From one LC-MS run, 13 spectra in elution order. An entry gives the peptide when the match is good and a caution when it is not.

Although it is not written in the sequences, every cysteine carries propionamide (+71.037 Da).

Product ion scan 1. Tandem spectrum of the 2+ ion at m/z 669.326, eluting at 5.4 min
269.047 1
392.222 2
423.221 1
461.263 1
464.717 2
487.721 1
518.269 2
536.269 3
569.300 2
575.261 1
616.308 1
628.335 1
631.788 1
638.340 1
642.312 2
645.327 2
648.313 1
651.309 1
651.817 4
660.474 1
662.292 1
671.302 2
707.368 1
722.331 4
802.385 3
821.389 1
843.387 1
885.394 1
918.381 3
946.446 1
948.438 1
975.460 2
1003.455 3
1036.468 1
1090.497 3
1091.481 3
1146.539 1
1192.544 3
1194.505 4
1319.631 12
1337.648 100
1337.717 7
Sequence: RTNPFGESGGSTK 0.90
Assigned peaks:
269.047 1 n/a
392.222 2 y4
423.221 1 n/a
461.263 1 n/a
464.717 2 b9-H2O++
487.721 1 n/a
518.269 2 n/a
536.269 3 y6
569.300 2 n/a
575.261 1 n/a
616.308 1 b5
628.335 1 n/a
631.788 1 n/a
638.340 1 n/a
642.312 2 n/a
645.327 2 n/a
648.313 1 n/a
651.309 1 n/a
651.817 4 n/a
660.474 1 n/a
662.292 1 n/a
671.302 2 n/a
707.368 1 n/a
722.331 4 y8
802.385 3 b7
821.389 1 n/a
843.387 1 n/a
885.394 1 n/a
918.381 3 n/a
946.446 1 b9
948.438 1 y10-H2O
975.460 2 a10
1003.455 3 b10
1036.468 1 n/a
1090.497 3 b11
1091.481 3 n/a
1146.539 1 n/a
1192.544 3 n/a
1194.505 4 n/a
1319.631 12 n/a
1337.648 100 precursor
1337.717 7 n/a

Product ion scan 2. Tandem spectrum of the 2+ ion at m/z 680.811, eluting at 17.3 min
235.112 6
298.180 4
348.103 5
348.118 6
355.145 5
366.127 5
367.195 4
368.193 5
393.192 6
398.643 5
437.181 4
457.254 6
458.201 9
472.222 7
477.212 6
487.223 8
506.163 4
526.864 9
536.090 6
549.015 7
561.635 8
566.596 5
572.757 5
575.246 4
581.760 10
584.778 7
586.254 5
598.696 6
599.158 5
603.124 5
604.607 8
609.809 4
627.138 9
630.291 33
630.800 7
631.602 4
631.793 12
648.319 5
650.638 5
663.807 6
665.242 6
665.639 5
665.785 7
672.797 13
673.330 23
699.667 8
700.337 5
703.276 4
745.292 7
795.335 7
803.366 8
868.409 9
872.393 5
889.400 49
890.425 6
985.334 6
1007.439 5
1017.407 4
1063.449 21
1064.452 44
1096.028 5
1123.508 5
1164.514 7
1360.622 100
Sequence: TPVCSEDQGPTR 0.90
Assigned peaks:
235.112 6 n/a
298.180 4 b3
348.103 5 n/a
348.118 6 n/a
355.145 5 n/a
366.127 5 n/a
367.195 4 n/a
368.193 5 n/a
393.192 6 n/a
398.643 5 n/a
437.181 4 n/a
457.254 6 n/a
458.201 9 n/a
472.222 7 b4
477.212 6 n/a
487.223 8 n/a
506.163 4 n/a
526.864 9 n/a
536.090 6 n/a
549.015 7 n/a
561.635 8 n/a
566.596 5 n/a
572.757 5 y10-H2O++
575.246 4 n/a
581.760 10 y10++
584.778 7 n/a
586.254 5 n/a
598.696 6 n/a
599.158 5 n/a
603.124 5 n/a
604.607 8 n/a
609.809 4 n/a
627.138 9 n/a
630.291 33 y11++
630.800 7 n/a
631.602 4 n/a
631.793 12 n/a
648.319 5 n/a
650.638 5 n/a
663.807 6 n/a
665.242 6 n/a
665.639 5 n/a
665.785 7 n/a
672.797 13 n/a
673.330 23 y6
699.667 8 n/a
700.337 5 n/a
703.276 4 n/a
745.292 7 n/a
795.335 7 n/a
803.366 8 n/a
868.409 9 n/a
872.393 5 n/a
889.400 49 y8
890.425 6 n/a
985.334 6 n/a
1007.439 5 n/a
1017.407 4 n/a
1063.449 21 y9
1064.452 44 n/a
1096.028 5 n/a
1123.508 5 n/a
1164.514 7 n/a
1360.622 100 precursor

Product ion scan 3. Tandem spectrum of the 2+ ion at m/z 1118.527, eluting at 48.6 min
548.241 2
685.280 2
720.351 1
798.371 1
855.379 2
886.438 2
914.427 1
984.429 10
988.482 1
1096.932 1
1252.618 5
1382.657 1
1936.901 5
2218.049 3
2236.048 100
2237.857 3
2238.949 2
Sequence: LGEPDSAGAGEPPATPAGLGSGGDR 0.90
Assigned peaks:
548.241 2 y6
685.280 2 n/a
720.351 1 n/a
798.371 1 b9
855.379 2 b10
886.438 2 y10
914.427 1 n/a
984.429 10 b11
988.482 1 n/a
1096.932 1 n/a
1252.618 5 y14
1382.657 1 n/a
1936.901 5 y22
2218.049 3 n/a
2236.048 100 precursor
2237.857 3 n/a
2238.949 2 n/a

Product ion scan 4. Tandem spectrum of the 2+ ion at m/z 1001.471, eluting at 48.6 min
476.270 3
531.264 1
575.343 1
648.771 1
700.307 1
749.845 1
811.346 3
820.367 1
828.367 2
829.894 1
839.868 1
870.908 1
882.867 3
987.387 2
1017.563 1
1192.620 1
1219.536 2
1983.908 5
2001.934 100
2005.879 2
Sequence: CAEDLAHCQSNLVELSK 0.90
Assigned peaks:
476.270 3 y4
531.264 1 n/a
575.343 1 y5
648.771 1 n/a
700.307 1 n/a
749.845 1 n/a
811.346 3 b7
820.367 1 n/a
828.367 2 b14++
829.894 1 n/a
839.868 1 n/a
870.908 1 n/a
882.867 3 n/a
987.387 2 n/a
1017.563 1 y9
1192.620 1 n/a
1219.536 2 n/a
1983.908 5 n/a
2001.934 100 n/a
2005.879 2 n/a

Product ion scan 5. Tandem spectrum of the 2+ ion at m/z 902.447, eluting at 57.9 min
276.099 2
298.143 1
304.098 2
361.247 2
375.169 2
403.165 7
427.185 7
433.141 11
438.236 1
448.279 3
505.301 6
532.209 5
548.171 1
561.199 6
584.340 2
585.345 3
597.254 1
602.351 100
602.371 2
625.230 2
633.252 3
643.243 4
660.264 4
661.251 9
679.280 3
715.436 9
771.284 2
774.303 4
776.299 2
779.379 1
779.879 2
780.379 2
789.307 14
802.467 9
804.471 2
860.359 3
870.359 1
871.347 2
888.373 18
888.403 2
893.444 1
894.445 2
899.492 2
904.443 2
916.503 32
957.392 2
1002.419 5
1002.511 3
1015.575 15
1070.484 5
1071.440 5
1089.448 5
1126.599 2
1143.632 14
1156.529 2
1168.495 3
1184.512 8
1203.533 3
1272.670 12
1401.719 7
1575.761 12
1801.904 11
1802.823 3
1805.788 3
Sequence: DICEEQVNSLPGSITK 0.99
Assigned peaks:
276.099 2 int CE-CO
298.143 1 n/a
304.098 2 int CE
361.247 2 y3
375.169 2 a3
403.165 7 b3
427.185 7 n/a
433.141 11 int CEE
438.236 1 n/a
448.279 3 y4
505.301 6 y5
532.209 5 b4
548.171 1 n/a
561.199 6 int CEEQ
584.340 2 y6-H2O
585.345 3 n/a
597.254 1 n/a
602.351 100 y6
602.371 2 n/a
625.230 2 n/a
633.252 3 a5
643.243 4 b5-H2O
660.264 4 n/a
661.251 9 b5
679.280 3 n/a
715.436 9 y7
771.284 2 b6-H2O
774.303 4 n/a
776.299 2 n/a
779.379 1 y14-H2O++
779.879 2 y14-NH3++
780.379 2 y14-NH3++ iso1
789.307 14 b6
802.467 9 y8
804.471 2 n/a
860.359 3 n/a
870.359 1 b7-H2O
871.347 2 b7-NH3
888.373 18 b7
888.403 2 n/a
893.444 1 precursor-H2O++
894.445 2 n/a
899.492 2 y9-NH3
904.443 2 n/a
916.503 32 y9
957.392 2 n/a
1002.419 5 b8
1002.511 3 n/a
1015.575 15 y10
1070.484 5 n/a
1071.440 5 b9-H2O
1089.448 5 b9
1126.599 2 y11-NH3
1143.632 14 y11
1156.529 2 n/a
1168.495 3 n/a
1184.512 8 b10-H2O
1203.533 3 n/a
1272.670 12 y12
1401.719 7 y13
1575.761 12 y14
1801.904 11 n/a
1802.823 3 n/a
1805.788 3 n/a

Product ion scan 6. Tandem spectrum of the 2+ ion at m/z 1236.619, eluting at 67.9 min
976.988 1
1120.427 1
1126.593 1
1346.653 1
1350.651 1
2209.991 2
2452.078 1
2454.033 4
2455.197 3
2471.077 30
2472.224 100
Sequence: VGIYSPHTAYDAAPQGVNNWLAK 0.60
Assigned peaks:
976.988 1 y18++
1120.427 1 n/a
1126.593 1 y10
1346.653 1 b13
1350.651 1 n/a
2209.991 2 n/a
2452.078 1 n/a
2454.033 4 n/a
2455.197 3 n/a
2471.077 30 n/a
2472.224 100 precursor

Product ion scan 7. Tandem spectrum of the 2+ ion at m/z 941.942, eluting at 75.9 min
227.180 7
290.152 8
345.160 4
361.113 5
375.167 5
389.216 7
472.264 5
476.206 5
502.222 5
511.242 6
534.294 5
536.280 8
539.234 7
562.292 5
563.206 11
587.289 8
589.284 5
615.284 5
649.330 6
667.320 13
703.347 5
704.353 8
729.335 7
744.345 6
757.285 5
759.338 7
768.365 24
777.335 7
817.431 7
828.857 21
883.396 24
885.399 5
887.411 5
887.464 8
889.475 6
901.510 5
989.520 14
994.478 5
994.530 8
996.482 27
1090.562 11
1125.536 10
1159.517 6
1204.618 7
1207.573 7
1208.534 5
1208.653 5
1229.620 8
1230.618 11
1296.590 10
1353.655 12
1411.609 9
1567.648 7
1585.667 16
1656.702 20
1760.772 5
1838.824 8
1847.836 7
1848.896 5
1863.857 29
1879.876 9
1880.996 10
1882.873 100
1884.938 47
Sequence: LLACDGNEIDTMFVDR 0.99
Assigned peaks:
227.180 7 n/a
290.152 8 n/a
345.160 4 n/a
361.113 5 n/a
375.167 5 n/a
389.216 7 y3
472.264 5 b4
476.206 5 n/a
502.222 5 n/a
511.242 6 n/a
534.294 5 n/a
536.280 8 y4
539.234 7 n/a
562.292 5 n/a
563.206 11 n/a
587.289 8 b5
589.284 5 n/a
615.284 5 n/a
649.330 6 n/a
667.320 13 y5
703.347 5 n/a
704.353 8 n/a
729.335 7 n/a
744.345 6 n/a
757.285 5 n/a
759.338 7 n/a
768.365 24 y6
777.335 7 n/a
817.431 7 n/a
828.857 21 y14++
883.396 24 y7
885.399 5 y15++
887.411 5 n/a
887.464 8 n/a
889.475 6 n/a
901.510 5 n/a
989.520 14 n/a
994.478 5 n/a
994.530 8 n/a
996.482 27 y8
1090.562 11 n/a
1125.536 10 y9
1159.517 6 n/a
1204.618 7 n/a
1207.573 7 n/a
1208.534 5 n/a
1208.653 5 n/a
1229.620 8 n/a
1230.618 11 n/a
1296.590 10 y11
1353.655 12 n/a
1411.609 9 y12
1567.648 7 y13-H2O
1585.667 16 y13
1656.702 20 y14
1760.772 5 n/a
1838.824 8 n/a
1847.836 7 n/a
1848.896 5 n/a
1863.857 29 n/a
1879.876 9 n/a
1880.996 10 n/a
1882.873 100 precursor
1884.938 47 n/a

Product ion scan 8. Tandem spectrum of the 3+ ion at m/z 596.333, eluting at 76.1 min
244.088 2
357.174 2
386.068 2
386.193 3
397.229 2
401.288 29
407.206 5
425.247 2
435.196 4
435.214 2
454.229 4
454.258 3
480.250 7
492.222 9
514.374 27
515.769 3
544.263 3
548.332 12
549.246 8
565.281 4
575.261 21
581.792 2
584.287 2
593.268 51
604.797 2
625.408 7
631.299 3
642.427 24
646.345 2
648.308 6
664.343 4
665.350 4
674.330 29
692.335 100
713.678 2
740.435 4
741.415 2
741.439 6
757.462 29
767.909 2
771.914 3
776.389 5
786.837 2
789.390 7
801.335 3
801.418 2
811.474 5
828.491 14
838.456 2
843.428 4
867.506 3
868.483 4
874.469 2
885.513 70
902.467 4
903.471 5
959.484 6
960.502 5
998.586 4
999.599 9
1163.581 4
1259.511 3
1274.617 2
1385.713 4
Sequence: [Gln->pyro-Glu]-QRM[Oxidation]KM[Oxidation]VIGQLEGILR 0.90
Assigned peaks:
244.088 2 n/a
357.174 2 n/a
386.068 2 n/a
386.193 3 b6-H2O++
397.229 2 n/a
401.288 29 y3
407.206 5 n/a
425.247 2 n/a
435.196 4 n/a
435.214 2 n/a
454.229 4 n/a
454.258 3 n/a
480.250 7 b8++
492.222 9 n/a
514.374 27 n/a
515.769 3 n/a
544.263 3 b9++
548.332 12 n/a
549.246 8 n/a
565.281 4 n/a
575.261 21 n/a
581.792 2 n/a
584.287 2 n/a
593.268 51 n/a
604.797 2 n/a
625.408 7 n/a
631.299 3 n/a
642.427 24 n/a
646.345 2 n/a
648.308 6 n/a
664.343 4 n/a
665.350 4 n/a
674.330 29 n/a
692.335 100 n/a
713.678 2 n/a
740.435 4 n/a
741.415 2 n/a
741.439 6 n/a
757.462 29 n/a
767.909 2 n/a
771.914 3 n/a
776.389 5 n/a
786.837 2 n/a
789.390 7 b6
801.335 3 n/a
801.418 2 n/a
811.474 5 y7-NH3
828.491 14 y7
838.456 2 y14++
843.428 4 n/a
867.506 3 y8-H2O
868.483 4 y8-NH3
874.469 2 a7
885.513 70 y8
902.467 4 b7
903.471 5 n/a
959.484 6 b8
960.502 5 n/a
998.586 4 y9
999.599 9 n/a
1163.581 4 n/a
1259.511 3 n/a
1274.617 2 n/a
1385.713 4 n/a

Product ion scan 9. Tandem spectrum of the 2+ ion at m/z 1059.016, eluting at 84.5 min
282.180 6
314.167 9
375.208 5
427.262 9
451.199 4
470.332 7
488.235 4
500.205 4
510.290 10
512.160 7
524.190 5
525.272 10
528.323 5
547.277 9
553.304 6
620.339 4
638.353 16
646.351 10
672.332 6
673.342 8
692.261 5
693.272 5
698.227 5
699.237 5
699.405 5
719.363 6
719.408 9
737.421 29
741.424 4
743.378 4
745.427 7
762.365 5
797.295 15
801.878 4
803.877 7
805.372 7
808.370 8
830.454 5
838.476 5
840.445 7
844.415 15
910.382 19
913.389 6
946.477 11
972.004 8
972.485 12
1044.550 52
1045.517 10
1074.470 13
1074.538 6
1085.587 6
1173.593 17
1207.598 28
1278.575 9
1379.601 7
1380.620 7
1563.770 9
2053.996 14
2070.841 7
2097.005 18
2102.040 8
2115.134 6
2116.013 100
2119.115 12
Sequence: CYCADVIYPMAVVATAER 0.90
Assigned peaks:
282.180 6 n/a
314.167 9 n/a
375.208 5 n/a
427.262 9 n/a
451.199 4 n/a
470.332 7 n/a
488.235 4 n/a
500.205 4 n/a
510.290 10 n/a
512.160 7 b3
524.190 5 n/a
525.272 10 n/a
528.323 5 n/a
547.277 9 y5
553.304 6 n/a
620.339 4 n/a
638.353 16 n/a
646.351 10 y6
672.332 6 n/a
673.342 8 n/a
692.261 5 n/a
693.272 5 n/a
698.227 5 b5
699.237 5 n/a
699.405 5 n/a
719.363 6 n/a
719.408 9 n/a
737.421 29 n/a
741.424 4 n/a
743.378 4 n/a
745.427 7 y7
762.365 5 n/a
797.295 15 b6
801.878 4 n/a
803.877 7 n/a
805.372 7 n/a
808.370 8 n/a
830.454 5 n/a
838.476 5 n/a
840.445 7 n/a
844.415 15 n/a
910.382 19 b7
913.389 6 n/a
946.477 11 n/a
972.004 8 n/a
972.485 12 n/a
1044.550 52 y10
1045.517 10 n/a
1074.470 13 n/a
1074.538 6 n/a
1085.587 6 n/a
1173.593 17 n/a
1207.598 28 y11
1278.575 9 n/a
1379.601 7 n/a
1380.620 7 n/a
1563.770 9 n/a
2053.996 14 n/a
2070.841 7 n/a
2097.005 18 n/a
2102.040 8 n/a
2115.134 6 n/a
2116.013 100 n/a
2119.115 12 n/a

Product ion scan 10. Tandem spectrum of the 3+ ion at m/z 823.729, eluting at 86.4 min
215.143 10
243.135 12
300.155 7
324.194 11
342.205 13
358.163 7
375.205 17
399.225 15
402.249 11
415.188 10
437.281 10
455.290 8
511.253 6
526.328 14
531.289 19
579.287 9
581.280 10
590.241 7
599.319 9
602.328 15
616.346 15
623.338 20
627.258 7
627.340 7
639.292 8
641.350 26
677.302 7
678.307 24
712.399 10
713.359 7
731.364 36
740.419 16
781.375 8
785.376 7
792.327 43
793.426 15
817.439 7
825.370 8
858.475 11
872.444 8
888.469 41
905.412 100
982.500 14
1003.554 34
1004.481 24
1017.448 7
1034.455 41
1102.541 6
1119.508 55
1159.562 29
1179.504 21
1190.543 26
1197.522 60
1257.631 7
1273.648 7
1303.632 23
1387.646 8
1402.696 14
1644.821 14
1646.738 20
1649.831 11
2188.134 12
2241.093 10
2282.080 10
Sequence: IFNIQLEDEGIYECEAENIR 0.99
Assigned peaks:
215.143 10 n/a
243.135 12 n/a
300.155 7 int EGI
324.194 11 n/a
342.205 13 n/a
358.163 7 int LED
375.205 17 b3
399.225 15 n/a
402.249 11 y3
415.188 10 n/a
437.281 10 n/a
455.290 8 n/a
511.253 6 n/a
526.328 14 n/a
531.289 19 y4
579.287 9 n/a
581.280 10 n/a
590.241 7 n/a
599.319 9 b5-NH3
602.328 15 y5
616.346 15 b5
623.338 20 n/a
627.258 7 n/a
627.340 7 n/a
639.292 8 n/a
641.350 26 n/a
677.302 7 n/a
678.307 24 n/a
712.399 10 b6-NH3
713.359 7 y6-H2O
731.364 36 y6
740.419 16 n/a
781.375 8 n/a
785.376 7 n/a
792.327 43 n/a
793.426 15 n/a
817.439 7 n/a
825.370 8 n/a
858.475 11 b7
872.444 8 n/a
888.469 41 n/a
905.412 100 y7
982.500 14 n/a
1003.554 34 n/a
1004.481 24 n/a
1017.448 7 y8-NH3
1034.455 41 y8
1102.541 6 b9
1119.508 55 n/a
1159.562 29 b10
1179.504 21 y9-H2O
1190.543 26 n/a
1197.522 60 y9
1257.631 7 n/a
1273.648 7 n/a
1303.632 23 n/a
1387.646 8 n/a
1402.696 14 n/a
1644.821 14 n/a
1646.738 20 n/a
1649.831 11 n/a
2188.134 12 n/a
2241.093 10 n/a
2282.080 10 n/a

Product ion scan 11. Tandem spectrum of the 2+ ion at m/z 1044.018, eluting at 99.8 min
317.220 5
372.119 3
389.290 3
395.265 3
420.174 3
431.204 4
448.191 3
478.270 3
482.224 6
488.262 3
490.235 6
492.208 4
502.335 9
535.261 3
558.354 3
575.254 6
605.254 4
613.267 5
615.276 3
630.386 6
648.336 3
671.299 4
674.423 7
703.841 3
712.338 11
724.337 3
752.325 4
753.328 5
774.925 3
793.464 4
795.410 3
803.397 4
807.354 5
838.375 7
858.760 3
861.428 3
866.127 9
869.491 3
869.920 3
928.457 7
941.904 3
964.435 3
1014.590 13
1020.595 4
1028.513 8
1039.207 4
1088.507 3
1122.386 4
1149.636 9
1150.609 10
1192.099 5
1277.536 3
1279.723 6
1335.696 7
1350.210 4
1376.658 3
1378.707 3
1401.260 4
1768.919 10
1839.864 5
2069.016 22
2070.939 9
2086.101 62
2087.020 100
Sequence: LM[Oxidation]TQDFWENLYQLTLR 0.90
Assigned peaks:
317.220 5 n/a
372.119 3 n/a
389.290 3 n/a
395.265 3 n/a
420.174 3 n/a
431.204 4 n/a
448.191 3 n/a
478.270 3 n/a
482.224 6 n/a
488.262 3 n/a
490.235 6 b4
492.208 4 n/a
502.335 9 y4
535.261 3 n/a
558.354 3 n/a
575.254 6 n/a
605.254 4 b5
613.267 5 n/a
615.276 3 n/a
630.386 6 y5
648.336 3 n/a
671.299 4 n/a
674.423 7 n/a
703.841 3 n/a
712.338 11 n/a
724.337 3 a6
752.325 4 b6
753.328 5 n/a
774.925 3 n/a
793.464 4 y6
795.410 3 n/a
803.397 4 n/a
807.354 5 n/a
838.375 7 n/a
858.760 3 n/a
861.428 3 n/a
866.127 9 n/a
869.491 3 n/a
869.920 3 n/a
928.457 7 n/a
941.904 3 n/a
964.435 3 n/a
1014.590 13 n/a
1020.595 4 y8
1028.513 8 n/a
1039.207 4 n/a
1088.507 3 n/a
1122.386 4 n/a
1149.636 9 y9
1150.609 10 n/a
1192.099 5 n/a
1277.536 3 b10-NH3
1279.723 6 n/a
1335.696 7 y10
1350.210 4 n/a
1376.658 3 n/a
1378.707 3 n/a
1401.260 4 n/a
1768.919 10 n/a
1839.864 5 n/a
2069.016 22 n/a
2070.939 9 n/a
2086.101 62 n/a
2087.020 100 precursor

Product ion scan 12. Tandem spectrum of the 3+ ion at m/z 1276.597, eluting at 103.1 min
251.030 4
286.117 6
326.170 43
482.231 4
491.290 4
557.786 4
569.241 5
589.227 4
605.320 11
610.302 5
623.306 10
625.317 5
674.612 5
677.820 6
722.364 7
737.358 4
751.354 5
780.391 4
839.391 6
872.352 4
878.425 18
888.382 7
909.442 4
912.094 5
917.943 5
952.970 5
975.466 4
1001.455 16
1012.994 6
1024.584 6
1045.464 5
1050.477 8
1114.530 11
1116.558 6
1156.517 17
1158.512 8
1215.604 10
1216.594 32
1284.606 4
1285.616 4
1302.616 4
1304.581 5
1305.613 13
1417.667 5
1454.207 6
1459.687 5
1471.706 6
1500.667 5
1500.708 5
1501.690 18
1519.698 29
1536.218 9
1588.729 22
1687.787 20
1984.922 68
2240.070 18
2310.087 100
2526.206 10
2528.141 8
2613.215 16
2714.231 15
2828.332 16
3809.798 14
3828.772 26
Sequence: QGLEAMEEILTSSEPLDPAEVGDLFYDCVDTEIK 0.90
Assigned peaks:
251.030 4 n/a
286.117 6 n/a
326.170 43 int PLD
482.231 4 b5-NH3
491.290 4 n/a
557.786 4 n/a
569.241 5 n/a
589.227 4 n/a
605.320 11 y5
610.302 5 n/a
623.306 10 int PLDPAE
625.317 5 n/a
674.612 5 n/a
677.820 6 n/a
722.364 7 n/a
737.358 4 n/a
751.354 5 n/a
780.391 4 n/a
839.391 6 n/a
872.352 4 n/a
878.425 18 y7
888.382 7 b8
909.442 4 n/a
912.094 5 n/a
917.943 5 n/a
952.970 5 n/a
975.466 4 n/a
1001.455 16 b9
1012.994 6 n/a
1024.584 6 n/a
1045.464 5 n/a
1050.477 8 y18++
1114.530 11 b10
1116.558 6 n/a
1156.517 17 y9
1158.512 8 n/a
1215.604 10 b11
1216.594 32 n/a
1284.606 4 b12-H2O
1285.616 4 b12-NH3
1302.616 4 b12
1304.581 5 n/a
1305.613 13 n/a
1417.667 5 n/a
1454.207 6 n/a
1459.687 5 n/a
1471.706 6 n/a
1500.667 5 n/a
1500.708 5 b14-H2O
1501.690 18 b14-NH3
1519.698 29 n/a
1536.218 9 n/a
1588.729 22 y13
1687.787 20 y14
1984.922 68 y17
2240.070 18 b21
2310.087 100 y20
2526.206 10 y22
2528.141 8 n/a
2613.215 16 y23
2714.231 15 y24
2828.332 16 n/a
3809.798 14 n/a
3828.772 26 n/a

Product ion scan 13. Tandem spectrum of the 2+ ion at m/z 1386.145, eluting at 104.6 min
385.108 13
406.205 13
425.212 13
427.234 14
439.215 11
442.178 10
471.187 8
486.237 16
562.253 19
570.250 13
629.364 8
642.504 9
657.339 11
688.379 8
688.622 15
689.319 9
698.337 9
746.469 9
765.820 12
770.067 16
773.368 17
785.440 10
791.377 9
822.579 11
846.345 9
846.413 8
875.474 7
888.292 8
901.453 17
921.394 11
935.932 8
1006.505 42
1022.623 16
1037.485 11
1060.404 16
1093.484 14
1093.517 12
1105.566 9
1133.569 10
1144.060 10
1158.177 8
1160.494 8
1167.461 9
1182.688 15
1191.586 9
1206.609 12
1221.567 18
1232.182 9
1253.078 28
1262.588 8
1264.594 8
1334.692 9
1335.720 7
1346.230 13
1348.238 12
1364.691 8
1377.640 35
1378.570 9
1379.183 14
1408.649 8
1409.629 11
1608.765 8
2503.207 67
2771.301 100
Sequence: M[Oxidation]VDSLVEMLVETSDLSIFCFYSR 0.70; else MVDSLVEM[Oxidation]LVETSDLSIFCFYSR 0.20
Assigned peaks for the leading candidate:
385.108 13 n/a
406.205 13 n/a
425.212 13 y3
427.234 14 n/a
439.215 11 n/a
442.178 10 n/a
471.187 8 n/a
486.237 16 n/a
562.253 19 b5
570.250 13 n/a
629.364 8 n/a
642.504 9 n/a
657.339 11 n/a
688.379 8 n/a
688.622 15 n/a
689.319 9 n/a
698.337 9 n/a
746.469 9 n/a
765.820 12 n/a
770.067 16 n/a
773.368 17 n/a
785.440 10 n/a
791.377 9 n/a
822.579 11 n/a
846.345 9 n/a
846.413 8 n/a
875.474 7 n/a
888.292 8 n/a
901.453 17 n/a
921.394 11 b8
935.932 8 n/a
1006.505 42 n/a
1022.623 16 n/a
1037.485 11 n/a
1060.404 16 n/a
1093.484 14 n/a
1093.517 12 y8
1105.566 9 a10
1133.569 10 b10
1144.060 10 n/a
1158.177 8 n/a
1160.494 8 n/a
1167.461 9 n/a
1182.688 15 n/a
1191.586 9 n/a
1206.609 12 y9
1221.567 18 n/a
1232.182 9 n/a
1253.078 28 n/a
1262.588 8 b11
1264.594 8 n/a
1334.692 9 n/a
1335.720 7 n/a
1346.230 13 n/a
1348.238 12 n/a
1364.691 8 n/a
1377.640 35 precursor-NH3++
1378.570 9 n/a
1379.183 14 n/a
1408.649 8 y11
1409.629 11 n/a
1608.765 8 n/a
2503.207 67 n/a
2771.301 100 precursor

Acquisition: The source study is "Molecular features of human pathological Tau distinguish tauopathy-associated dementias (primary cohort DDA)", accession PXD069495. Source species: Homo sapiens. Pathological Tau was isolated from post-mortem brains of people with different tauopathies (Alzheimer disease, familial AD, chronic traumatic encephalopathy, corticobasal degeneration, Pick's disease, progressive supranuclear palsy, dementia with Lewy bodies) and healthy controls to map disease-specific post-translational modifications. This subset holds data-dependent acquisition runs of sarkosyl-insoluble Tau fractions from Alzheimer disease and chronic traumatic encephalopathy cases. Recorded for this sample: material: cerebral cortex; clinical group: Alzheimer disease; extract: sarkosyl-insoluble fraction. Proteins were subjected to digestion with trypsin. For these measurements the instrument was timsTOF Pro.